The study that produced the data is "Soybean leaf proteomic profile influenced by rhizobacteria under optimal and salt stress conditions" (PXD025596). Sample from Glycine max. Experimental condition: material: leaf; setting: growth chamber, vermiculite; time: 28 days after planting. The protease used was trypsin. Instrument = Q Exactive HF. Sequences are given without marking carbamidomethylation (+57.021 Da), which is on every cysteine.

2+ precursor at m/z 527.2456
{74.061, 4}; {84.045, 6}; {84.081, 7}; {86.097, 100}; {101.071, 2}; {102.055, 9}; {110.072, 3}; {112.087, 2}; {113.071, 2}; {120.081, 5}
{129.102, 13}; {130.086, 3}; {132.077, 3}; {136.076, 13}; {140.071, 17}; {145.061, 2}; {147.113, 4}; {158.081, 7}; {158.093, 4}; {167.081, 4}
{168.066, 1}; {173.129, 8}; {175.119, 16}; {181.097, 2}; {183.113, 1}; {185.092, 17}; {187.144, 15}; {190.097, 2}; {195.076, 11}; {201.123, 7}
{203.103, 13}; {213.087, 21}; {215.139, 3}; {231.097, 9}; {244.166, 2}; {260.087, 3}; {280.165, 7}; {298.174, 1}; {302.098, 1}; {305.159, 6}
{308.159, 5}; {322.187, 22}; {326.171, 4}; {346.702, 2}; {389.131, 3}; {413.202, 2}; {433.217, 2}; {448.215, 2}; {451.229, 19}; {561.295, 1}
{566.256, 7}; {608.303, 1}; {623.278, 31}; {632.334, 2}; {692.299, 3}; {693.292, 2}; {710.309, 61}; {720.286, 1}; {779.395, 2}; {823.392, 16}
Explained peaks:
y1	175.119
y2	322.187
y3	451.229
y4	566.256
y5	623.278
y6	710.309
y7	823.392
b2	231.097
y1-NH3	158.093
y2-NH3	305.159
y3-H2O	433.217
y6-H2O	692.299
b2-H2O	213.087
b3-H2O	326.171
b4-H2O	413.202
a1	102.055
a2	203.103
internal SG	145.061
internal LS-CO	173.129
internal LS-H2O	183.113
internal TL-CO	187.144
internal LS	201.123
internal TL	215.139
internal SGD	260.087
internal GDE	302.098
internal SGDE	389.131
imm(T)	74.061
imm(E-H2O)	84.045
imm(L/I)	86.097
imm(R-NH3)	112.087
imm(F)	120.081
Candidates: {"ETLSGDEFR": "99%"}
PTMs: none | Calculated monoisotopic mass: 1052.4775 Da | Precursor mass error: -0.8 ppm | Intensity explained: 74% | Stretches of unproven order: E1-T2